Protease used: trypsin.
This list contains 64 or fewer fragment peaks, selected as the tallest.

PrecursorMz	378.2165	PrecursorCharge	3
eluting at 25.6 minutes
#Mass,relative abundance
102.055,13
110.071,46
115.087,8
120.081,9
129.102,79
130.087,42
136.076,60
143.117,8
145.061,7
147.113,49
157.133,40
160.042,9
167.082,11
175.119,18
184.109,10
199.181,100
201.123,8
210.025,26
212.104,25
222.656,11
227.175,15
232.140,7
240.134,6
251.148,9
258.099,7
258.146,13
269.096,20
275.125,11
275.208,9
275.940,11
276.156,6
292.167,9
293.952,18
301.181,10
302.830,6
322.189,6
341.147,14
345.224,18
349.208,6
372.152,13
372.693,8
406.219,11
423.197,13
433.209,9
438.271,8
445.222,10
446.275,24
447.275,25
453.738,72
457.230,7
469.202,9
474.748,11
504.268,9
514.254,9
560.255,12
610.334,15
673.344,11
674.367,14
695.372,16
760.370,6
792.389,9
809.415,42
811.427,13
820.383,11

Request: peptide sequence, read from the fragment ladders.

Converting the precursor at m/z 378.2165 (3+) to neutral mass gives 1131.628 Da.

y-ion series, C-terminus onward, starting at 19.018 (water plus a proton):
y1 147.113: +128.095 = K
y2 275.208: +128.095 = K
y ion 809.415: +534.207 = residues not identified by this step
Subtract the last y ion from the whole peptide (MH+): 323.22 = residues not identified by this step

b series, reading in from the N-terminus, initial value a proton (1.007):
b2 227.175: +226.168 = tentatively L/I + L/I
b4 438.271: +211.096 = possibly N + P
b6 695.372: +257.101 = possibly A + W, or C(+57.02) + P, or E + Q
MH+ minus water minus the last b ion: 419.25 = residues not identified by this step

The complement of y 809.415 lies 97.05 from b 227.175: P
The complement of y 809.415 lies 114.04 from b 438.271: N
The complement of y 275.208 lies 163.06 from b 695.372: Y

Putting the steps together: <226.168>PN<257.101>YKK. This is not a full sequence.

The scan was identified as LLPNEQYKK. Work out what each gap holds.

LL weighs 226.168, for the gap of 226.168.
EQ weighs 257.101, for the gap of 257.101.
Whole peptide: calculated 1131.629 Da, measured 1131.628.

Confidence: 0.99
Annotated peaks: 147.113 -> y1 | 275.208 -> y2 | 809.415 -> y6 | 453.738 -> y7²⁺ | 302.830 -> y7³⁺ | 227.175 -> b2 | 438.271 -> b4 | 695.372 -> b6 | 129.102 -> y1-H2O | 130.087 -> y1-NH3 | 792.389 -> y6-NH3 | 445.222 -> y7-NH3²⁺ | 199.181 -> a2 | 341.147 -> PNE internal | 372.152 -> NEQ internal | 469.202 -> PNEQ internal | 102.055 -> immonium E | 136.076 -> immonium Y